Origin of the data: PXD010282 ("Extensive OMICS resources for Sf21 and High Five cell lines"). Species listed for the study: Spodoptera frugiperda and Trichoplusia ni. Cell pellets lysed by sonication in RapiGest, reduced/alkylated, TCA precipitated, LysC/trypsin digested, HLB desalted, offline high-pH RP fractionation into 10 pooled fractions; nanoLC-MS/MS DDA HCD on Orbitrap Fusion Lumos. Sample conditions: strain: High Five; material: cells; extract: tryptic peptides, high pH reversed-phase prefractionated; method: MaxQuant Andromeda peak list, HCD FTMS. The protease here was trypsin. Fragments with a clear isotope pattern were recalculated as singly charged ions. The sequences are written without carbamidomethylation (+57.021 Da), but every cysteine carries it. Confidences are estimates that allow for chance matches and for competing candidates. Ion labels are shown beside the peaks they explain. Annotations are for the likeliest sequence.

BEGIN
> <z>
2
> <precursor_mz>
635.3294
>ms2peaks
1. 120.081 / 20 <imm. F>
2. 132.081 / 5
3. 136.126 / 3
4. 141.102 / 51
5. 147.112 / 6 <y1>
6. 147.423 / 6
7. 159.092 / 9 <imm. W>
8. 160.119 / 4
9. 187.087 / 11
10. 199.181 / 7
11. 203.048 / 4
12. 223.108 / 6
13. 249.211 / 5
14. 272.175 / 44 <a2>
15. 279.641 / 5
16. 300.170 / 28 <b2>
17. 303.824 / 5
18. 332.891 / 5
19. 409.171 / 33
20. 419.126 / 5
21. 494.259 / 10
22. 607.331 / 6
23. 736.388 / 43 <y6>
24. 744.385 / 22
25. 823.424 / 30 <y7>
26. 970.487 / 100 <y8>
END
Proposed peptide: LWFSPTYLDK
Probability correct: 90%
Runners-up: none close
PTMs: none | Elemental formula: C63H88N12O16 | Theoretical neutral mass: 1268.6441 Da | Precursor error: +0.1 ppm | Intensity explained: 59% | Bonds covered: 4 of 9 | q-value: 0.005 | From protein: RNA helicase (LOC113504108, A0A7E5WMR1) | Species: Trichoplusia ni